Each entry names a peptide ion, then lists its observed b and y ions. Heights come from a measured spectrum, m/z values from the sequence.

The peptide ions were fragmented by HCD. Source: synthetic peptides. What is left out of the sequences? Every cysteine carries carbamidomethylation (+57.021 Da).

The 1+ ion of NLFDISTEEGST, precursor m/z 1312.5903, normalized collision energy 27
1) 228.13	29 b2
2) 375.20	21 b3
3) 393.16	8 y4
4) 490.23	100 b4
5) 522.20	5 y5
6) 603.31	52 b5
7) 623.25	11 y6
8) 690.35	19 b6
9) 710.28	19 y7
10) 791.39	7 b7
11) 823.37	8 y8
12) 920.44	19 b8
13) 938.39	3 y9
14) 1049.48	20 b9
15) 1085.46	4 y10
16) 1106.50	10 b10
17) 1193.53	8 b11

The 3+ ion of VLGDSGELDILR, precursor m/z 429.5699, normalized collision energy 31
1) 175.12	31 y1
2) 213.16	9 b2
3) 270.18	2 b3
4) 288.20	33 y2
5) 315.20	2 y5++
6) 401.29	50 y3
7) 516.31	100 y4
8) 529.26	7 b6
9) 629.40	38 y5
10) 658.30	16 b7
11) 758.44	6 y6
12) 815.46	3 y7
13) 902.49	2 y8

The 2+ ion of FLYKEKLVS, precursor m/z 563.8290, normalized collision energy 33
1) 106.05	11 y1
2) 205.12	58 y2
3) 261.16	100 b2
4) 352.22	8 y6++
5) 424.22	10 b3
6) 433.75	26 y7++
7) 446.30	20 y4
8) 461.77	18 b7++
9) 490.29	15 y8++
10) 511.31	19 b8++
11) 552.32	7 b4
12) 575.34	25 y5
13) 681.36	21 b5
14) 703.43	49 y6
15) 809.46	20 b6
16) 866.50	68 y7
17) 922.54	40 b7
18) 979.58	8 y8

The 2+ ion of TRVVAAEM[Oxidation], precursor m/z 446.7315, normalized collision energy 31
1) 166.05	100 y1
2) 258.16	11 b2
3) 295.10	9 y2
4) 357.22	9 b3
5) 366.13	4 y3
6) 456.29	20 b4
7) 527.33	46 b5
8) 598.37	71 b6
9) 727.41	79 b7

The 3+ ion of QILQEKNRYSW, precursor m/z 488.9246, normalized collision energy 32
1) 205.10	40 y1
2) 242.15	29 b2
3) 292.13	22 y2
4) 355.23	5 b3
5) 427.22	15 y6++
6) 455.19	2 y3
7) 491.74	15 y7++
8) 555.77	25 y8++
9) 587.32	1 b9++
10) 611.29	14 y4
11) 612.31	100 y9++
12) 630.84	23 b10++
13) 668.85	10 y10++
14) 725.34	64 y5
15) 853.43	29 y6
16) 982.47	33 y7
17) 1110.53	7 y8

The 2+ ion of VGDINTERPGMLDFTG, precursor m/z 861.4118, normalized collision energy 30
1) 157.10	9 b2
2) 177.09	42 y2
3) 272.12	100 b3
4) 324.16	8 y3
5) 385.21	10 b4
6) 499.25	8 b5
7) 585.78	5 b11++
8) 699.84	32 b13++
9) 773.37	6 b14++
10) 837.38	25 y8
11) 885.44	56 b8
12) 993.48	19 y9
13) 1122.52	23 y10
14) 1170.56	18 b11
15) 1223.57	30 y11
16) 1283.64	16 b12
17) 1337.62	53 y12
18) 1398.67	55 b13
19) 1545.74	9 b14

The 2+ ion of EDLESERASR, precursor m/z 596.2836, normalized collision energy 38
1) 175.12	15 y1
2) 245.08	22 b2
3) 262.15	4 y2
4) 309.67	3 y5++
5) 333.19	9 y3
6) 353.19	21 y6++
7) 358.16	5 b3
8) 417.71	4 y7++
9) 474.25	100 y8++
10) 489.29	3 y4
11) 531.76	16 y9++
12) 705.36	2 y6
13) 834.41	2 y7
14) 859.38	1 b7
15) 1017.45	4 b9

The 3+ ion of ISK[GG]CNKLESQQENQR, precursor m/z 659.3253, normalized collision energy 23
1) 175.12	10 y1
2) 201.12	19 b2
3) 303.18	13 y2
4) 401.69	11 y6++
5) 417.22	27 y3
6) 443.26	11 b3
7) 445.21	21 y7++
8) 479.76	35 b7++
9) 509.73	11 y8++
10) 544.28	100 b8++
11) 546.26	54 y4
12) 566.27	13 y9++
13) 587.80	22 b9++
14) 630.32	14 y10++
15) 651.83	59 b10++
16) 674.32	71 y5
17) 687.34	27 y11++
18) 715.86	52 b11++
19) 767.36	87 y12++
20) 780.38	19 b12++
21) 802.38	24 y6
22) 888.43	73 y13++
23) 889.41	87 y7
24) 901.43	14 b14++
25) 931.94	94 y14++
26) 1018.45	25 y8
27) 1087.56	19 b8
28) 1302.65	11 b10

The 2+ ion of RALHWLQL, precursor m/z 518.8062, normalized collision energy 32
1) 132.10	11 y1
2) 239.65	6 b4++
3) 260.16	15 y2
4) 332.69	76 b5++
5) 341.23	6 b3
6) 373.24	3 y3
7) 389.23	34 b6++
8) 453.26	32 b7++
9) 478.29	100 b4
10) 664.37	35 b5
11) 696.38	1 y5
12) 777.45	45 b6
13) 809.47	2 y6
14) 905.51	2 b7